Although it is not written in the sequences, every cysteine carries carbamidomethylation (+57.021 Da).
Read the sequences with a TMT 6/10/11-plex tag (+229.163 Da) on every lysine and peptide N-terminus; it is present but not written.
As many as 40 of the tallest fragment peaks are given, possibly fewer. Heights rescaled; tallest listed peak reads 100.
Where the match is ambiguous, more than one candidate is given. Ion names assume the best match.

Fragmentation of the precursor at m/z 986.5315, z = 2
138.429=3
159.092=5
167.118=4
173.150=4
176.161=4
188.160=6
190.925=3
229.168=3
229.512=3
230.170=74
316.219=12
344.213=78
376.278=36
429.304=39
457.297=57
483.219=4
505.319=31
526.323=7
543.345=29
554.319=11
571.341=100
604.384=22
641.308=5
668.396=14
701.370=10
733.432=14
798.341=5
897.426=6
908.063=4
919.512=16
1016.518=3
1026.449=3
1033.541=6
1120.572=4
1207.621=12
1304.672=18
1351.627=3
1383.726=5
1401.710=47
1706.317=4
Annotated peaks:
y1+	376.28
y2+	505.32
y3+	604.38
y4+	733.43
y5+	919.51
y6+	1033.54
y7+	1120.57
y8+	1207.62
y9+	1304.67
y10+	1401.71
y10++	701.37
b1+	344.21
b2+	457.30
b3+	571.34
b4+	668.40
y6-NH3+	1016.52
y10-H2O+	1383.73
b3-NH3+	554.32
a1+	316.22
a2+	429.30
a3+	543.35
internal PPSSN	483.22
Imm-W	159.09
intact tag	230.17
Putative peptide: NLNPPSSNWEVEK (confidence 99%)
Modifications: only the fixed ones | Monoisotopic mass: 1971.0467 Da | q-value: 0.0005 | Protein match: 5-azacytidine-induced protein 2 (AZI2, Q9H6S1) | Residues the ladder does not order: none

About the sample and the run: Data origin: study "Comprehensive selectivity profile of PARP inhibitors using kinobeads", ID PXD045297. Origin (species): Homo sapiens. Peptides were produced with trypsin as the protease.